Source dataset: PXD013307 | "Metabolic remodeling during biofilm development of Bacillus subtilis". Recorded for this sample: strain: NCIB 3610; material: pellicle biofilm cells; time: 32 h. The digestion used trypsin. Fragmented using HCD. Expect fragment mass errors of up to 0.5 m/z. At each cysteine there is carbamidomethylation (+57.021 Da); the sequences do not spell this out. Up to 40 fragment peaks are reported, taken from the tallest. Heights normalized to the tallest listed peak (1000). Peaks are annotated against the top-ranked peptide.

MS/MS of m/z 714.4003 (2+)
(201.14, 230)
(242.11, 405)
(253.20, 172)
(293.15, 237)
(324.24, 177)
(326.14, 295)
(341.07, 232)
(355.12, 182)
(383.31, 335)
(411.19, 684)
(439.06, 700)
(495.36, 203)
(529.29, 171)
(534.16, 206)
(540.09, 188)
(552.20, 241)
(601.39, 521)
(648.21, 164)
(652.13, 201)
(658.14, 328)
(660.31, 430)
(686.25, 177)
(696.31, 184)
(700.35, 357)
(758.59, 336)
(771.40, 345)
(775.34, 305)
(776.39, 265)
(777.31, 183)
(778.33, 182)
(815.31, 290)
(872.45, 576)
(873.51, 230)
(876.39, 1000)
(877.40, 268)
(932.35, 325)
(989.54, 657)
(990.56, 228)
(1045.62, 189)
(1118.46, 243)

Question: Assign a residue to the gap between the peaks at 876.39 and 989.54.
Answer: The step is 113.15; leucine or isoleucine (L/I) has residue mass 113.08 and matches it.

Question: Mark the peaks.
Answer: 529.29 y4+; 660.31 y5+ +M; 775.34 y6+ +D; 876.39 y7+ +T; 989.54 y8+ +I; 495.36 y8++; 326.14 b3+ +[Gln->pyro-Glu]-QVD; 439.06 b4+ +I; 552.20 b5+ +I; 534.16 b5-H2O+; 877.40 y7+ isotope; 990.56 y8+ isotope

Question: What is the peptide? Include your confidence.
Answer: [Gln->pyro-Glu]-QVDIITDMLIKR (high, 98%)

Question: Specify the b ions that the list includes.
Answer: b3, b4 and b5.

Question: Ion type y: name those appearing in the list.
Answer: y4, y5, y6, y7 and y8.

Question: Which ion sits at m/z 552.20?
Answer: The peak at m/z 552.20 comes from b5+, that is, the first 5 residues (QVDII), charge 1+.

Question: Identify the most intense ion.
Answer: The identity of the m/z 876.39 peak is y7+: the last 7 residues (TDMLIKR), charge 1+.